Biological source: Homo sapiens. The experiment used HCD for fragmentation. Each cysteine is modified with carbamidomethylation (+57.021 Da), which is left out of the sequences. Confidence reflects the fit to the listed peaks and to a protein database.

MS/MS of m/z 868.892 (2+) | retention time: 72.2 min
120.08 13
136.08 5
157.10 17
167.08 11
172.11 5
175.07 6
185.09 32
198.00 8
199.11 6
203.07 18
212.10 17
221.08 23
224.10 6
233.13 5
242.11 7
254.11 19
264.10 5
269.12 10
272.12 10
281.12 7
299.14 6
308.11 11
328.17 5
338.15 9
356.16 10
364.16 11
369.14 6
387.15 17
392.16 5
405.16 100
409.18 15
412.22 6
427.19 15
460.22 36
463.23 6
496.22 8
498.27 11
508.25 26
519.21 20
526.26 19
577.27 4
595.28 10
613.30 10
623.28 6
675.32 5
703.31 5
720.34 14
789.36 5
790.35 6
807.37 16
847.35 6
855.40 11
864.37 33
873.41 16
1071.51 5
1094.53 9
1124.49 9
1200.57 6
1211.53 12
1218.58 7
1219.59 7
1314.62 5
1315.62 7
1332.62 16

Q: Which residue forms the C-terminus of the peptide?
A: That is aspartate (D).

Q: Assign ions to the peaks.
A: {"221.08": "y2", "308.11": "y3", "405.16": "y4", "519.21": "y5", "864.37": "y8", "1124.49": "y10", "1211.53": "y11", "212.10": "b3", "269.12": "b4", "356.16": "b5", "427.19": "b6", "526.26": "b7", "613.30": "b8", "873.41": "b10", "1071.51": "b12", "1218.58": "b13", "1332.62": "b14", "203.07": "y2-H2O", "387.15": "y4-H2O", "847.35": "y8-NH3", "338.15": "b5-H2O", "409.18": "b6-H2O", "508.25": "b7-H2O", "595.28": "b8-H2O", "855.40": "b10-H2O", "1200.57": "b13-H2O", "1314.62": "b14-H2O", "498.27": "a7", "157.10": "int(SP-CO)", "167.08": "int(SP-H2O)", "175.07": "int(SS)", "185.09": "int(SP)", "199.11": "int(PT)", "224.10": "int(PGS-H2O)", "242.11": "int(PGS)", "254.11": "int(PSS-H2O)", "272.12": "int(PSS)", "281.12": "int(NPS-H2O)", "299.14": "int(NPS)", "412.22": "int(PGSAV)", "460.22": "int(PTFN)", "720.34": "int(PYPTFN)", "120.08": "imm. F", "136.08": "imm. Y", "1219.59": "b13 13C", "1315.62": "b14-H2O 13C"}

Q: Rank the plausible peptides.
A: GGPGSAVSPYPTFNPSSD (near certain)